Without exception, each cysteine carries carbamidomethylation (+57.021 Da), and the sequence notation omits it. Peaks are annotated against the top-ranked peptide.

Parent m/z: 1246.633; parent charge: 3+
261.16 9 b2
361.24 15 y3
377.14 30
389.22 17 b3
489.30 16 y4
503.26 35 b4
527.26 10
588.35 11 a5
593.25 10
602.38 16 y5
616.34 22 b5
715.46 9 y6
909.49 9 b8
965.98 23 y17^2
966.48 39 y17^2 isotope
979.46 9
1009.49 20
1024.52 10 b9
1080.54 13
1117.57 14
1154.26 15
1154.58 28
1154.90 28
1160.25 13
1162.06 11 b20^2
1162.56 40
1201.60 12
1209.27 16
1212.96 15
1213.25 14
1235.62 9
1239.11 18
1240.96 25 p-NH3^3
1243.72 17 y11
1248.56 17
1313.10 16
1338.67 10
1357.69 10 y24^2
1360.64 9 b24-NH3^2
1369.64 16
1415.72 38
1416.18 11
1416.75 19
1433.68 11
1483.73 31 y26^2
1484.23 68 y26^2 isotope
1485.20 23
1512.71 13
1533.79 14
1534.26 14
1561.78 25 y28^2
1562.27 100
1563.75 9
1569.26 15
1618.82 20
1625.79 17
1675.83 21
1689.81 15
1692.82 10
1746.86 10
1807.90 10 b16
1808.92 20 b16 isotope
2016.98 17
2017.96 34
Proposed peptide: IFQNIGVHDAEILELDERDDGDEIQSALLQLTK [probable]
Modifications: none
Calculated mass: 3736.8796 Da
Explained intensity: 37%
Backbone bonds with an ion: 14 of 32
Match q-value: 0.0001
Protein match: Glutaredoxin domain-containing protein (TRIADDRAFT_25696, B3RWG2)
Residues: 36-68
Order not fixed by the main ion series: I1-F2, G6-V7, A10-D16, E17-D20, G21-D22, E23-A27, L31-K33

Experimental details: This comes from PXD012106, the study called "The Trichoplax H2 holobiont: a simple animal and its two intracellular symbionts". In terms of species, the sample is from Trichoplax sp. H2. Sample details: material: whole animals. The protein sample was treated with trypsin for digestion. Fragmentation: HCD; instrument: Q Exactive.